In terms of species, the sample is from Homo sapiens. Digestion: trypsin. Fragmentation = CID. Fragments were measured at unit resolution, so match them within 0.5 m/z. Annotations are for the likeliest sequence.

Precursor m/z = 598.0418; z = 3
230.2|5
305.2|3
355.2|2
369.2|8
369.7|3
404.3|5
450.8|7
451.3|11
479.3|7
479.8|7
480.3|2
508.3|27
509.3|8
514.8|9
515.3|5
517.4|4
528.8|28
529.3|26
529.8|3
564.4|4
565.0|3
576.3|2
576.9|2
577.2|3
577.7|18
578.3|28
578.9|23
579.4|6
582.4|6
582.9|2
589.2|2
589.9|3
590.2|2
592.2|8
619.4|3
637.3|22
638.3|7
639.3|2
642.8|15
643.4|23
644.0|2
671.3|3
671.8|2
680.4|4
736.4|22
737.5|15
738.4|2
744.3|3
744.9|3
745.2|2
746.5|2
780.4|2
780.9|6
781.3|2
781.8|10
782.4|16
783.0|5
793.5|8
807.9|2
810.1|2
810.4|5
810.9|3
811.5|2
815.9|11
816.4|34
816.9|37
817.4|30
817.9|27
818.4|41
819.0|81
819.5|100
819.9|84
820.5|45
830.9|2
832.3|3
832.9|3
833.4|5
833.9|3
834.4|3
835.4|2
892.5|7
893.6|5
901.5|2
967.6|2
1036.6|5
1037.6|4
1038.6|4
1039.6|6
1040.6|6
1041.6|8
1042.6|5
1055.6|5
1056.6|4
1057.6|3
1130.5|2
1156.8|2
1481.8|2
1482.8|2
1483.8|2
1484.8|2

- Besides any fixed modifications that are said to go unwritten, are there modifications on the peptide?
  Yes. What should be reported: a TMTpro tag on the N-terminus, a TMTpro tag on K1 and a TMTpro tag on K8.

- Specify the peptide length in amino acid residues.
  It has 8 residues.

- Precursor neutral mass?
  Neutral mass: 1791.104 Da; formula: (m/z − 1.00728) × 3.

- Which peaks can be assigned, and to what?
  451.3 y1
508.3 y2
637.3 y3
736.4 y4
892.5 y6
1055.6 y7
450.8 b2^2+
479.3 b3^2+
529.3 b4^2+
578.3 b5^2+
643.4 b6^2+
671.3 b7^2+
619.4 y3-H2O
1039.6 b4-NH3
592.2 prec-H2O^3+
509.3 y2 iso1
638.3 y3 iso1
893.6 y6 iso1

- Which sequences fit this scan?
  [TMTpro]-K[TMTpro]YGVVEGK[TMTpro] (99%)